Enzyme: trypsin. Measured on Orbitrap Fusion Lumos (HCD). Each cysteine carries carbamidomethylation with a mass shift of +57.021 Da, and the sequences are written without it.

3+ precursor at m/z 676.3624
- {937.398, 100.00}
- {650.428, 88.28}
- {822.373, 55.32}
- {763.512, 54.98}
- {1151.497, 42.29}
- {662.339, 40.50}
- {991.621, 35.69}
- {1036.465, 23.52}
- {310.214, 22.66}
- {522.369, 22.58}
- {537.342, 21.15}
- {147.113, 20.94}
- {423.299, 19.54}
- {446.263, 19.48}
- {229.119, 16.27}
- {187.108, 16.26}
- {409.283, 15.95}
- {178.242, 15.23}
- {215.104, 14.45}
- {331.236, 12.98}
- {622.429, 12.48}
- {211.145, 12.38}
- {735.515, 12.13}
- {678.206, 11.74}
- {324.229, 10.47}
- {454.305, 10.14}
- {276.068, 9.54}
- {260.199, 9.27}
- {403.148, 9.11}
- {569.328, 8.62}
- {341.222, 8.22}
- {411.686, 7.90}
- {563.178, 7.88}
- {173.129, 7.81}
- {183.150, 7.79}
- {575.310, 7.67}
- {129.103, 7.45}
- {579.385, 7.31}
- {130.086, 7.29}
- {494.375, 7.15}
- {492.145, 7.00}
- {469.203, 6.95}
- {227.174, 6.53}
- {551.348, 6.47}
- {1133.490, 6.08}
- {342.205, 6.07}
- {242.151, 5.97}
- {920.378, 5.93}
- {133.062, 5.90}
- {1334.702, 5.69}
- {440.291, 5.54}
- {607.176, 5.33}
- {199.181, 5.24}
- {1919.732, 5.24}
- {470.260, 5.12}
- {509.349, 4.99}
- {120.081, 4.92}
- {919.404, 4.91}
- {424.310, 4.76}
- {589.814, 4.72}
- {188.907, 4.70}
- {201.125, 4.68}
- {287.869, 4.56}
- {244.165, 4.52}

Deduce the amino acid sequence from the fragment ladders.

In neutral form, the 3+ precursor at m/z 676.3624 has a mass of 2026.065 Da.

y ladder, read from the C-terminal end, beginning with water plus a proton (19.018):
y1 147.113: +128.095 = K
y2 260.199: +113.086 = L/I
y3 331.236: +71.037 = A
y4 446.263: +115.027 = D
y5 575.310: +129.047 = E
y6 662.339: +87.029 = S
y7 822.373: +160.034 = C(+57.02)
y8 937.398: +115.025 = D
y9 1036.465: +99.067 = V
y10 1151.497: +115.032 = D
Step from the final y ion to the whole peptide (MH+): 875.58 = an unread stretch

b series, read from the N-terminus, beginning at a proton (1.007):
b2 211.145: +210.138 = a gap consistent with L/I + P
b3 324.229: +113.084 = L/I
b4 423.299: +99.070 = V
b5 522.369: +99.070 = V
b6 579.385: +57.016 = G
b7 650.428: +71.043 = A
b8 763.512: +113.084 = L/I
b10 991.621: +228.109 = a gap consistent with D + L/I, or E + V, or M + P

From b 763.512, y 1151.497 and the neutral mass: 113.07 = L/I

Together the steps give <gap 210.138>LVVGALLDVDCSEDALK, with each open stretch written as its mass. Any L could be I.

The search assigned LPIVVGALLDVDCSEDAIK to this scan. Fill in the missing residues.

210.138 Da is LP, whose residues add up to 210.137.
Total: 2026.066 Da calculated, 2026.065 Da from the precursor.

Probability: 0.99
Peak labels:
937.398	y8
650.428	b7
822.373	y7
763.512	b8
1151.497	y10
662.339	y6
991.621	b10
1036.465	y9
310.214	int(PIV)
522.369	b5
537.342	int(PIVVGA)
147.113	y1
423.299	b4
446.263	y4
229.119	int(LD)
187.108	int(DV-CO)
409.283	int(PIVV)
215.104	int(DV)
331.236	y3
622.429	a7
211.145	b2
735.515	a8
324.229	b3
276.068	int(DC)
260.199	y2
403.148	int(SEDA)
341.222	int(VGAL)
411.686	y7^2+
183.150	a2
575.310	y5
129.103	y1-H2O
579.385	b6
130.086	y1-NH3
494.375	a5
492.145	int(DCSE)
469.203	y8^2+
227.174	int(LL)
1133.490	y10-H2O
342.205	int(LLD)
242.151	int(GAL)
920.378	y8-NH3
199.181	int(LL-CO)
201.125	int(LD-CO)